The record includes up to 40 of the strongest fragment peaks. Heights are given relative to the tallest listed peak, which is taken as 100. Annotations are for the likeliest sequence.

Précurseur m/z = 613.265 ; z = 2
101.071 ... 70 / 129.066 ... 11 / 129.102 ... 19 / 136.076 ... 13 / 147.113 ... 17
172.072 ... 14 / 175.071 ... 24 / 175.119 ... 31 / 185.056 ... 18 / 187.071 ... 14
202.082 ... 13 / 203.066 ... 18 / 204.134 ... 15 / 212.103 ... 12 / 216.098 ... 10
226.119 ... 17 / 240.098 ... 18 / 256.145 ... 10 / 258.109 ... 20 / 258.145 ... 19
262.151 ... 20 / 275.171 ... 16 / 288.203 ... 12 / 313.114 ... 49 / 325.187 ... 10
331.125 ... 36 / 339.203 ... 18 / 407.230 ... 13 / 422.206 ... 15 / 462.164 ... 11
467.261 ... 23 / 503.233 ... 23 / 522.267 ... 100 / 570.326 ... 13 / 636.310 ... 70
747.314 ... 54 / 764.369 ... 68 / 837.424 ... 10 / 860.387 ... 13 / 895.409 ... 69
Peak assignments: 175.12 -> y1 +R, 262.15 -> y2 +S, 522.27 -> y4 +PY, 636.31 -> y5 +N, 764.37 -> y6 +Q, 895.41 -> y7 +M, 203.07 -> b2 +DS, 331.13 -> b3 +Q, 462.16 -> b4 +M, 503.23 -> y8-H2O 2+, 185.06 -> b2-H2O, 313.11 -> b3-H2O, 175.07 -> a2, 212.10 -> int(NP), 216.10 -> int(SQ), 101.07 -> immonium Q, 136.08 -> immonium Y
Top hit: DSQMQNPYSR, probability 99%
Mods: none; Chemical formula: C49H76N16O19S; Calculated mass: 1224.5193 Da; Cleavages seen: 7 of 9; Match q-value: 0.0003; Source protein: Mucin-13 (MUC13, Q9H3R2); Species: Homo sapiens

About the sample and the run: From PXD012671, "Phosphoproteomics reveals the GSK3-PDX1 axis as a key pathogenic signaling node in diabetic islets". Organisms in this study: Homo sapiens and Mus musculus. Sample conditions: material: pancreatic islets. Peptides were generated by digestion with trypsin. How were the spectra acquired? On Q Exactive, using HCD.